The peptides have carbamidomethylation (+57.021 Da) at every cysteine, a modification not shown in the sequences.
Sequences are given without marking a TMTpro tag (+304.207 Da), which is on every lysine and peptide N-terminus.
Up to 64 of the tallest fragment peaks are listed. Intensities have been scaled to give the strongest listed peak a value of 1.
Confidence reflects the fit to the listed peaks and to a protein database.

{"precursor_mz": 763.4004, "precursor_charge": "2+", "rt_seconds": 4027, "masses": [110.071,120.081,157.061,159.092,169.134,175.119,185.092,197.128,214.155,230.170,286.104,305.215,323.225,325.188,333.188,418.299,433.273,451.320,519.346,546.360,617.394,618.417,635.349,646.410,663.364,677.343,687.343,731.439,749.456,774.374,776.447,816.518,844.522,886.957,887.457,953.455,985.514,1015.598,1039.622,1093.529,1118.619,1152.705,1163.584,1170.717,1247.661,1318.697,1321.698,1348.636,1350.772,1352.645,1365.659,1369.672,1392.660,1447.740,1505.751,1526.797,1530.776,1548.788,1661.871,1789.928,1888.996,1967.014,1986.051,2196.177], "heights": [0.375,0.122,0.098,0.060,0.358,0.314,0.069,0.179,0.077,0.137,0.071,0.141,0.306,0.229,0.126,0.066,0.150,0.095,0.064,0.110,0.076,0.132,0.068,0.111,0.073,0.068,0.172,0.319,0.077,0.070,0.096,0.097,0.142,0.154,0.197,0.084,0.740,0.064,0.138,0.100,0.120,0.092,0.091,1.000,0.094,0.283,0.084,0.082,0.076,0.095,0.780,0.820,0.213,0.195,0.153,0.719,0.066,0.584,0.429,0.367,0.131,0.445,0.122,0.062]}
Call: QMAMQIAWSR, 55% / QSRTNGRSCR, 5%
Neutral mass: 1524.786 Da
Labelled peaks for the first candidate: 175.119 is y1; 1093.529 is y9; 433.273 is b1; 635.349 is b3; 159.092 is immonium W; 305.215 is intact tag

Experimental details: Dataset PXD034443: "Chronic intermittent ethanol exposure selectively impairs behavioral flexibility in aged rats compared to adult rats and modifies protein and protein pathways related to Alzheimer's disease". Species of origin: Rattus norvegicus. The sample: material: hippocampus; time: young adult (8 weeks old at start); tmt mix: ethanol gavage and water gavage rats; fraction: 14. Cleavage enzyme: trypsin. Which instrument? Q Exactive HF.